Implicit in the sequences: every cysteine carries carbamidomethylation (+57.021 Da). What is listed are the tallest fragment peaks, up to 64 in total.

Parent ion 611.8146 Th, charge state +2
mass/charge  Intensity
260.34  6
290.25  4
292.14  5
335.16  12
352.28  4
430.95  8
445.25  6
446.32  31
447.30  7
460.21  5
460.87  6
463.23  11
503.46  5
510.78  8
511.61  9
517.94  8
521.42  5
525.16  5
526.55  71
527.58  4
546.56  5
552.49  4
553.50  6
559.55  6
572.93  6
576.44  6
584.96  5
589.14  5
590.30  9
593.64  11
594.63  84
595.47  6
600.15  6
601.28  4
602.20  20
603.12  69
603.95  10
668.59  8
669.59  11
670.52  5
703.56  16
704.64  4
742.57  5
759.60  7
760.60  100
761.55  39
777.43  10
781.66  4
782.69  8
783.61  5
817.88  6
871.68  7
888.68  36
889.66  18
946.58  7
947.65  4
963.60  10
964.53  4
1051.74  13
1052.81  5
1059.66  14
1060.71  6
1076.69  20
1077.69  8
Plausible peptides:
- GNYQGSGLWIK - near certain, 99%
Calculated monoisotopic mass: 1221.6142 Da | Share of listed intensity explained: 64% | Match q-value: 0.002 | Precursor neutral mass: 1221.615 Da | Order not fixed by the main ion series: G1-N2, S6-G7
Fragment assignments: y2 260.34, y4 559.55, y6 703.56, y7 760.60, y8 888.68, y9 1051.74, y9++ 526.55, b3 335.16, b4 463.23, b8 777.43, b9 963.60, b10 1076.69, y7-H2O 742.57, y8-NH3 871.68, b4-H2O 445.25, b6-NH3 590.30, b8-H2O 759.60, b9-NH3 946.58, b10-NH3 1059.66, b4-NH3 or y3 446.32, parent-H2O++ 603.12, y6 isotope 704.64, y7 isotope 761.55, y8 isotope 889.66, b9-NH3 isotope 947.65, b9 isotope 964.53, y9 isotope 1052.81, b10-NH3 isotope 1060.71, b10 isotope 1077.69

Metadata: Material from Selaginella moellendorffii was analysed. Digestion of the proteins employed trypsin. The data come from Orbitrap Fusion Lumos. Expect fragment mass errors of up to 0.5 m/z.